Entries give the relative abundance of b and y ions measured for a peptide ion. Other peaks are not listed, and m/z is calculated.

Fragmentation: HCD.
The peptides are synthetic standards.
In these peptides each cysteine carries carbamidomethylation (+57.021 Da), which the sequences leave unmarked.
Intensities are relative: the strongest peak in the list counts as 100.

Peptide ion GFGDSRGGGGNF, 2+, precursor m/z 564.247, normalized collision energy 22
(166.086 25%) [y_1] (205.097 40%) [b_2] (262.119 11%) [b_3] (280.129 10%) [y_2] (337.151 3%) [y_3] (377.146 14%) [b_4] (394.172 3%) [y_4] (424.686 2%) [b_10++] (433.691 1%) [y_9++] (451.194 2%) [y_5]
(462.202 36%) [y_10++] (481.707 50%) [b_11++] (508.215 7%) [y_6] (535.736 12%) [y_11++] (620.279 11%) [b_6] (664.316 5%) [y_7] (677.300 4%) [b_7] (734.322 10%) [b_8] (751.348 25%) [y_8] (791.343 9%) [b_9]
(848.365 18%) [b_10] (866.375 14%) [y_9] (923.397 100%) [y_10] (962.407 31%) [b_11]

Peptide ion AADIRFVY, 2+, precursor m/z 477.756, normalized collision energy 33
(143.081 33%) [b_2] (182.081 44%) [y_1] (258.108 12%) [b_3] (264.150 3%) [b_5++] (281.150 4%) [y_2] (527.294 20%) [b_5] (584.319 18%) [y_4] (674.362 27%) [b_6] (697.403 64%) [y_5] (773.430 23%) [b_7]
(812.430 100%) [y_6] (883.467 18%) [y_7]

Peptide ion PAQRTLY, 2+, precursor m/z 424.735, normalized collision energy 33
(169.097 12%) [b_2] (182.081 56%) [y_1] (227.132 3%) [b_4++] (277.656 12%) [b_5++] (295.165 1%) [y_2] (297.156 2%) [b_3] (334.198 4%) [b_6++] (453.257 3%) [b_4] (552.314 8%) [y_4] (554.305 10%) [b_5]
(667.389 6%) [b_6] (680.373 41%) [y_5] (751.410 100%) [y_6]